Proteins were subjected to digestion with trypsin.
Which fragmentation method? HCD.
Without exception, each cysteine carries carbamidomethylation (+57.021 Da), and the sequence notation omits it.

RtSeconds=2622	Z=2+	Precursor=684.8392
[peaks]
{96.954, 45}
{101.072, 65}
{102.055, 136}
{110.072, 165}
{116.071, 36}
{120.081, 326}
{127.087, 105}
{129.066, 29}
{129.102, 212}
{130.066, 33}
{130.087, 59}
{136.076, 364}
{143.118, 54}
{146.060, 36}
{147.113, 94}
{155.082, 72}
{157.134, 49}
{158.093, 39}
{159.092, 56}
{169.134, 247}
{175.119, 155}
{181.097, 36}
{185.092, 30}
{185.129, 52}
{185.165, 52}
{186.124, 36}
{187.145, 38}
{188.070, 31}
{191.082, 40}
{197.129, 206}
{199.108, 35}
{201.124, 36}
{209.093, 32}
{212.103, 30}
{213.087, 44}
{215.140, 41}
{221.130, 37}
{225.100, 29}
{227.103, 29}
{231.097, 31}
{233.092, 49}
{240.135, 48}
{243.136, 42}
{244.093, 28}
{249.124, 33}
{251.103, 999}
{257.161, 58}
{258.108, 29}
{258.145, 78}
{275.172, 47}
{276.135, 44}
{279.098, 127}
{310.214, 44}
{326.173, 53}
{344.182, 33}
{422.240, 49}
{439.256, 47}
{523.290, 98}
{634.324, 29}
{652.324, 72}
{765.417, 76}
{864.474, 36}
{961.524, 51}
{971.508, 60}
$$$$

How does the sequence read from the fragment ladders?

Precursor neutral mass is 1367.664 Da (m/z 684.8392, charge state 2+).

Reading the y ions from the C-terminus, with water plus a proton (19.018) as the start:
y1 147.113: +128.095 = K
y2 275.172: +128.059 = Q
y3 422.240: +147.068 = F
y4 523.290: +101.050 = T
y5 652.324: +129.034 = E
y6 765.417: +113.093 = L/I
y7 864.474: +99.057 = V
Going from the last y ion to the whole peptide (MH+): 504.20 = an unassigned stretch

Partial sequence: [504.20 Da]VLETFQK. Read L as L or I.

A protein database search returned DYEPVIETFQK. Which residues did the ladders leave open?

Gap 504.20 -> DYEP (504.186)
Calculated mass 1367.661 Da; observed 1367.664 Da.

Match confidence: very high, 99%
Peak annotations:
101.072 imm Q
102.055 imm E
120.081 imm F
129.102 y1-18
130.087 y1-17
136.076 imm Y
147.113 y1
169.134 int(PV-28)
197.129 int(PV)
199.108 int(EP-28)
209.093 int(EP-18)
213.087 int(ET-18)
215.140 int(IE-28)
221.130 int(TF-28)
227.103 int(EP)
231.097 int(ET)
243.136 int(IE)
249.124 int(TF)
251.103 a2
257.161 y2-18
258.145 y2-17
275.172 y2
276.135 int(FQ)
279.098 b2
310.214 int(PVI)
326.173 int(EPV)
344.182 int(IET)
422.240 y3
439.256 int(EPVI)
523.290 y4
634.324 y5-18
652.324 y5
765.417 y6
864.474 y7